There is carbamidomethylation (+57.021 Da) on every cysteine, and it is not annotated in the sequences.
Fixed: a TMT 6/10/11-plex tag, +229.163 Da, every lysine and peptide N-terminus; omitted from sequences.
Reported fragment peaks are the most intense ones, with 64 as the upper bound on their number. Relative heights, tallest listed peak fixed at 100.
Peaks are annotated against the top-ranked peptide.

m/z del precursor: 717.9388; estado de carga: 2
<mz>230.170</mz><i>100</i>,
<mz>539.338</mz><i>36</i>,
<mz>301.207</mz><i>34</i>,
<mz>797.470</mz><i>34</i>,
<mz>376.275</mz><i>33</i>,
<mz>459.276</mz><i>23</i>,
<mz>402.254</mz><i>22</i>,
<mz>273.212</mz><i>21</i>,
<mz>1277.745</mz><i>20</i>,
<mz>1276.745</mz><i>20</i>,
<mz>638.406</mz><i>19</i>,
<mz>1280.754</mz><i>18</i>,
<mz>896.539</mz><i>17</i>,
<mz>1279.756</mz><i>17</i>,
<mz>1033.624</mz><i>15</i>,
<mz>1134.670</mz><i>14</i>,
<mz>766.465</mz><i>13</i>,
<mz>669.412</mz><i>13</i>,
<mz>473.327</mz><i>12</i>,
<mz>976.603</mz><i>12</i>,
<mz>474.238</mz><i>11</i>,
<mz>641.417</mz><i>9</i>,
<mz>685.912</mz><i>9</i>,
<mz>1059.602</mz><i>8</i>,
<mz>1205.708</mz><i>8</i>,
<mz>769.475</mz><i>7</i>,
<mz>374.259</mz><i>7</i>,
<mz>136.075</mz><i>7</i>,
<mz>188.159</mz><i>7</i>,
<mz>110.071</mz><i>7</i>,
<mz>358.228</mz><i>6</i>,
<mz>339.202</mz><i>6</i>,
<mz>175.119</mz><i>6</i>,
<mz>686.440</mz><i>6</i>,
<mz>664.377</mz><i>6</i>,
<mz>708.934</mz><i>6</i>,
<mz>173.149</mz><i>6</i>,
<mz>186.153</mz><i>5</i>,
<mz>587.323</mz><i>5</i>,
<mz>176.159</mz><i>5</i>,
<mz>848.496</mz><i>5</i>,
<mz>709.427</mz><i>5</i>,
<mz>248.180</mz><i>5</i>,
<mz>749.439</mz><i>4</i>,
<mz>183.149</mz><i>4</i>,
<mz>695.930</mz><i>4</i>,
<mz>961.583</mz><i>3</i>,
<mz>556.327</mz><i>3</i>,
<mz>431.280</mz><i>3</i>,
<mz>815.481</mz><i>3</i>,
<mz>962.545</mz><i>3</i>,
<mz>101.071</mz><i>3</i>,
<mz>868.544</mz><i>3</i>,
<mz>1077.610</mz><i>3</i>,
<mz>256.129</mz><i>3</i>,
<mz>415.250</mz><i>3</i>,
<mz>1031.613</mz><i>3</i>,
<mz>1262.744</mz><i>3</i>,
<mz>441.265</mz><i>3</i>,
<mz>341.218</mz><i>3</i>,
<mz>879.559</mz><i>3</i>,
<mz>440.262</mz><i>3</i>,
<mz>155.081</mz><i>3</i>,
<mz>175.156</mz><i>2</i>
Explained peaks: 376.275: y1, 539.338: y2, 638.406: y3, 766.465: y4, 976.603: y6, 1033.624: y7, 1134.670: y8, 301.207: b1, 402.254: b2, 459.276: b3, 556.327: b4, 669.412: b5, 797.470: b6, 896.539: b7, 1059.602: b8, 749.439: y4-NH3, 441.265: b3-H2O, 273.212: a1, 374.259: a2, 431.280: a3, 641.417: a5, 769.475: a6, 868.544: a7, 1031.613: a8, 708.934: precursor-H2O²⁺, 709.427: precursor-NH3²⁺, 155.081: internal-GP, 256.129: internal-TGP, 339.202: internal-PLQ, 341.218: internal-LQV, 101.071: Imm-Q, 136.075: Imm-Y, 230.170: cleaved tag
Candidates:
1) ATGPLQVYK, near certain
Mods: only the fixed ones | Calculated monoisotopic mass: 1433.8648 Da | Intensity explained: 70% | Bond coverage: 8 of 8 | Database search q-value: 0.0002 | Species: Mus musculus | Observed mass: 1433.863 Da | Residues whose order the peaks leave open: none

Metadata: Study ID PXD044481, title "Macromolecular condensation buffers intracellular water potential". Source organism: Mus musculus. Protein digestion was performed with trypsin. The instrument was Q Exactive, and the fragmentation method was HCD.